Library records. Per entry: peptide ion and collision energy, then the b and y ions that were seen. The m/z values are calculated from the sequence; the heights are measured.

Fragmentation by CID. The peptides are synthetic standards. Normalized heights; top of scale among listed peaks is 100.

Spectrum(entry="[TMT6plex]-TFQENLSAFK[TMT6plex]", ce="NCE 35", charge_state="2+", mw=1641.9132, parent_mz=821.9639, ms2=[(331.2179, 24, "b1"), (376.2757, 62, "y1"), (478.2863, 32, "b2"), (523.3442, 65, "y2"), (594.3813, 62, "y3"), (606.3448, 52, "b3"), (681.4133, 100, "y4"), (735.3875, 77, "b4"), (794.4974, 81, "y5"), (849.4304, 62, "b5"), (908.5403, 84, "y6"), (962.5145, 62, "b6"), (1037.5829, 49, "y7"), (1049.5465, 45, "b7"), (1120.5836, 41, "b8"), (1165.6415, 32, "y8"), (1267.6520, 40, "b9"), (1312.7098, 46, "y9")])

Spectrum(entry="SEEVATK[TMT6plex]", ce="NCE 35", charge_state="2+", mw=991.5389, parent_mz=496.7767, ms2=[(217.0819, 9, "b2"), (324.2181, 1, "y4++"), (346.1245, 24, "b3"), (376.2757, 78, "y1"), (388.7394, 25, "y5++"), (445.1929, 70, "b4"), (453.2607, 11, "y6++"), (477.3234, 100, "y2"), (516.2300, 58, "b5"), (548.3605, 91, "y3"), (617.2777, 52, "b6"), (647.4290, 22, "y4"), (776.4716, 9, "y5")])

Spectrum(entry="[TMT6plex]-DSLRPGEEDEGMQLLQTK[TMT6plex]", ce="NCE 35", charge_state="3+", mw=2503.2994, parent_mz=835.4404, ms2=[(345.1971, 17, "b1"), (351.2108, 5, "b4++"), (376.2757, 27, "y1"), (416.2787, 3, "y5++"), (428.2479, 3, "b6++"), (432.2292, 3, "b2"), (477.3234, 32, "y2"), (492.7692, 12, "b7++"), (545.3132, 8, "b3"), (557.2905, 14, "b8++"), (605.3820, 50, "y3"), (614.8040, 79, "b9++"), (638.8602, 3, "y9++"), (679.3253, 35, "b10++"), (696.3737, 3, "y10++"), (701.4144, 15, "b4"), (707.8360, 36, "b11++"), (718.4661, 45, "y4"), (760.8950, 8, "y11++"), (773.3563, 23, "b12++"), (798.4671, 5, "b5"), (825.4163, 3, "y12++"), (837.3856, 26, "b13++"), (893.9276, 100, "b14++"), (902.4534, 11, "y14++"), (950.4696, 55, "b15++"), (959.6087, 15, "y6"), (980.5040, 5, "y15++"), (984.5312, 6, "b7"), (1014.4989, 41, "b16++"), (1037.0460, 3, "y16++"), (1065.0227, 12, "b17++"), (1080.5620, 21, "y17++"), (1090.6492, 3, "y7"), (1113.5737, 2, "b8"), (1147.6707, 11, "y8"), (1228.6007, 8, "b9"), (1276.7133, 24, "y9"), (1357.6433, 3, "b10"), (1391.7402, 5, "y10"), (1414.6648, 5, "b11"), (1520.7827, 2, "y11"), (1545.7052, 5, "b12"), (1673.7638, 3, "b13"), (1786.8479, 2, "b14"), (1803.8995, 2, "y14")])

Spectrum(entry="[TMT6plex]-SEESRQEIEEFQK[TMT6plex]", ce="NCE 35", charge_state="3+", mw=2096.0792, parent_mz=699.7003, ms2=[(317.2022, 3, "b1"), (376.2757, 22, "y1"), (409.7139, 10, "b5++"), (446.2448, 15, "b2"), (473.7432, 5, "b6++"), (504.3343, 18, "y2"), (511.7896, 1, "y6++"), (538.2645, 35, "b7++"), (575.2874, 45, "b3"), (576.3109, 10, "y7++"), (594.8065, 10, "b8++"), (651.4027, 39, "y3"), (659.3278, 40, "b9++"), (662.3195, 8, "b4"), (718.3907, 1, "y9++"), (723.8491, 42, "b10++"), (761.9068, 100, "y10++"), (780.4453, 29, "y4"), (797.3834, 9, "b11++"), (818.4205, 1, "b5"), (826.4281, 9, "y11++"), (861.4126, 27, "b12++"), (890.9494, 12, "y12++"), (909.4879, 16, "y5"), (1022.5720, 16, "y6"), (1075.5217, 2, "b7"), (1151.6146, 4, "y7"), (1188.6058, 2, "b8"), (1279.6731, 3, "y8"), (1317.6484, 2, "b9"), (1446.6910, 4, "b10"), (1593.7594, 1, "b11"), (1721.8180, 1, "b12")])

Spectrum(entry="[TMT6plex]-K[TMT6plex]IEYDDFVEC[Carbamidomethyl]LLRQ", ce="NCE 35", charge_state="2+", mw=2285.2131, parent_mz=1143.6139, ms2=[(416.2616, 1, "y3"), (529.3456, 1, "y4"), (587.4281, 26, "b1"), (685.3738, 5, "b7++"), (689.3763, 18, "y5"), (700.5121, 10, "b2"), (729.3401, 2, "y11++"), (734.9080, 10, "b8++"), (799.4293, 10, "b9++"), (818.4189, 5, "y6"), (829.5547, 23, "b3"), (850.4034, 2, "y13++"), (879.4446, 12, "b10++"), (917.4873, 6, "y7"), (935.9867, 4, "b11++"), (992.6181, 15, "b4"), (1064.5558, 100, "y8"), (1070.5792, 70, "b13++"), (1107.6450, 75, "b5"), (1179.5826, 58, "y9"), (1222.6720, 78, "b6"), (1294.6096, 8, "y10"), (1369.7404, 8, "b7"), (1457.6730, 18, "y11"), (1468.8088, 8, "b8"), (1586.7156, 7, "y12"), (1597.8514, 18, "b9"), (1699.7996, 14, "y13"), (1870.9661, 3, "b11"), (1984.0502, 3, "b12")])

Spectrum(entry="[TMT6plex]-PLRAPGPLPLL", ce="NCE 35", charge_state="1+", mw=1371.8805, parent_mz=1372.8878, ms2=[(440.3070, 11, "b2"), (552.3755, 3, "y5"), (596.4081, 47, "b3"), (609.3970, 2, "y6"), (667.4453, 27, "b4"), (706.4498, 42, "y7"), (764.4980, 2, "b5"), (777.4869, 20, "y8"), (821.5195, 13, "b6"), (918.5723, 6, "b7"), (933.5880, 17, "y9"), (1031.6564, 28, "b8"), (1046.6721, 3, "y10"), (1128.7091, 27, "b9"), (1241.7931, 100, "b10")])